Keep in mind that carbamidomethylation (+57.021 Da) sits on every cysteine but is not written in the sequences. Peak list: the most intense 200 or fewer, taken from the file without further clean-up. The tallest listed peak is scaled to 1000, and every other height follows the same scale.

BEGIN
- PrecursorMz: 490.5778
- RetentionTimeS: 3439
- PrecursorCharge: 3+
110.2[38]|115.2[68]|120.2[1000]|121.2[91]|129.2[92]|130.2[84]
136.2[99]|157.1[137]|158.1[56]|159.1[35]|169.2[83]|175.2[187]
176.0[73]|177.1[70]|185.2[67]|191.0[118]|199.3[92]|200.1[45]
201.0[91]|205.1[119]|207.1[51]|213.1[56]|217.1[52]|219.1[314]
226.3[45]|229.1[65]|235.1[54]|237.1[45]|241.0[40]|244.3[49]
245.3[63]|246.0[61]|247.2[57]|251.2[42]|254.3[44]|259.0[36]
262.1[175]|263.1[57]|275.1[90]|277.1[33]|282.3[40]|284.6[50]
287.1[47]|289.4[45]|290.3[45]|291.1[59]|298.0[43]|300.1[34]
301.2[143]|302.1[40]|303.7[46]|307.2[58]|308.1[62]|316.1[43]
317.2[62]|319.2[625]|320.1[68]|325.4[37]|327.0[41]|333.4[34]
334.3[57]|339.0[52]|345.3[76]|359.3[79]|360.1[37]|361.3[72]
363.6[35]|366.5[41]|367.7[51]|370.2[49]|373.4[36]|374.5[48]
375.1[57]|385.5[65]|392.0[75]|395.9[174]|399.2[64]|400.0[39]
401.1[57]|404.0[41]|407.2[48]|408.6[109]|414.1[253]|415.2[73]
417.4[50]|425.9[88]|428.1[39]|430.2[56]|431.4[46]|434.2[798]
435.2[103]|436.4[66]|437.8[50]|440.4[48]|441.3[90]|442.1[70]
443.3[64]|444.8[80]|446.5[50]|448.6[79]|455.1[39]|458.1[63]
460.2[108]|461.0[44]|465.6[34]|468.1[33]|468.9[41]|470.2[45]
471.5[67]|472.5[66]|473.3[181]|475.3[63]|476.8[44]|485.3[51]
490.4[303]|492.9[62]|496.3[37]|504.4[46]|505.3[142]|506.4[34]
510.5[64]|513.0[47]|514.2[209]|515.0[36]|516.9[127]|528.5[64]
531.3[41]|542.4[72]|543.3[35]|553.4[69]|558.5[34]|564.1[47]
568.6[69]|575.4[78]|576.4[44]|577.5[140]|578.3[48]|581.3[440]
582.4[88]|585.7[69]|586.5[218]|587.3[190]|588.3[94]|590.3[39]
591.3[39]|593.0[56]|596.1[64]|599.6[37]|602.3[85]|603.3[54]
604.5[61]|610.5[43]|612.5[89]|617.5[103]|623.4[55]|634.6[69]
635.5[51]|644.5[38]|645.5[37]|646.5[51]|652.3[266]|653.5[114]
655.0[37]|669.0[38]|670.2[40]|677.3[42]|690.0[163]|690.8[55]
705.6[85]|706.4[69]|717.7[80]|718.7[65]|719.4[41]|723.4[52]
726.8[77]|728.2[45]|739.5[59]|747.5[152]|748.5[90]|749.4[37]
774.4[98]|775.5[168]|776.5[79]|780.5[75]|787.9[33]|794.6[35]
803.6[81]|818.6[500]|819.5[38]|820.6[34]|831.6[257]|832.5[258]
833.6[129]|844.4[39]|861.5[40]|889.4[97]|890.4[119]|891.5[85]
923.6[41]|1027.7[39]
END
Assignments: 175.2 [y(1) +R] | 262.1 [y(2) +S] | 319.2 [y(3) +G] | 434.2 [y(4) +D] | 581.3 [y(5) +F] | 652.3 [y(6) +A] | 723.4 [y(7) +A] | 301.2 [b(2) +YH] | 414.1 [b(3) +L] | 747.5 [b(6) +YLG] | 818.6 [b(7) +A] | 889.4 [b(8) +A] | 157.1 [y(1)-H2O] | 120.2 [imm(F)] | 415.2 [b(3) isotope] | 435.2 [y(4) isotope] | 582.4 [y(5) isotope] | 653.5 [y(6) isotope] | 748.5 [b(6) isotope] | 819.5 [b(7) isotope]
Peptide call: YHLYLGAAFDGSR
Conf.: secure
Mods: none
Monoisotopic mass: 1468.7099 Da
Error: +1.1 ppm
Share of listed intensity explained: 30%
Cleavages seen: 9 of 12
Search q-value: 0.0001
Taxon: Methylorubrum extorquens
Stretches of unproven order: Y1-H2, Y4-G6

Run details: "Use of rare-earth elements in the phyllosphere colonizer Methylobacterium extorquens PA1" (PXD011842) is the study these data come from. Sample origin: Methylorubrum extorquens PA1. Peptides were produced with trypsin as the protease. Setup: Orbitrap Fusion, HCD. MS2 resolution: low (0.5 m/z tolerance).